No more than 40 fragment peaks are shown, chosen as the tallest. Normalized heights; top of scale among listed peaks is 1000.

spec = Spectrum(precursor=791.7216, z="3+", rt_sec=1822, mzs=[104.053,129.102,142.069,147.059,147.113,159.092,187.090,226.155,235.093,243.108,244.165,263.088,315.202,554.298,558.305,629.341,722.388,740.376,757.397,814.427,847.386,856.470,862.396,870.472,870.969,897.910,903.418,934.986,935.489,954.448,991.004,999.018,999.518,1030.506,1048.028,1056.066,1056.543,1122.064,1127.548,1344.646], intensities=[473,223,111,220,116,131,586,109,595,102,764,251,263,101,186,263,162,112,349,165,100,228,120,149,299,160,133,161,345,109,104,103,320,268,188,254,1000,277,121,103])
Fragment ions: 147.113 [y1]; 244.165 [y2]; 315.202 [y3]; 558.305 [y5]; 629.341 [y6]; 757.397 [y7]; 856.470 [y8]; 1030.506 [y9]; 870.472 [y15(2+)]; 934.986 [y16(2+)]; 999.018 [y17(2+)]; 263.088 [b2]; 903.418 [b7]; 129.102 [y1-H2O]; 226.155 [y2-H2O]; 740.376 [y7-NH3]; 235.093 [a2]; 243.108 [int NQ]; 104.053 [Imm-M]; 159.092 [Imm-W]; 870.969 [y15(2+) isotope]; 935.489 [y16(2+) isotope]
Assignment: MMNQELRPETLC[Propionamide]VQAGWAPK, high
Mods: propionamide on C12 | Elemental formula: C102H165N29O30S3 | Theoretical neutral mass: 2372.1439 Da | Backbone bonds with an ion: 13 of 19 | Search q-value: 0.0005 | Neutral mass: 2372.143 Da

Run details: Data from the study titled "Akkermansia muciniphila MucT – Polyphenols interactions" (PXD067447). Origin (species): Akkermansia muciniphila ATCC BAA-835. Sample details: strain: MucT (ATCC BAA-835); material: cells; medium: basal medium; treatment: vehicle control; time: 21 h. Protease: trypsin. Instrument used: Orbitrap Exploris 480. Fragmentation used: HCD.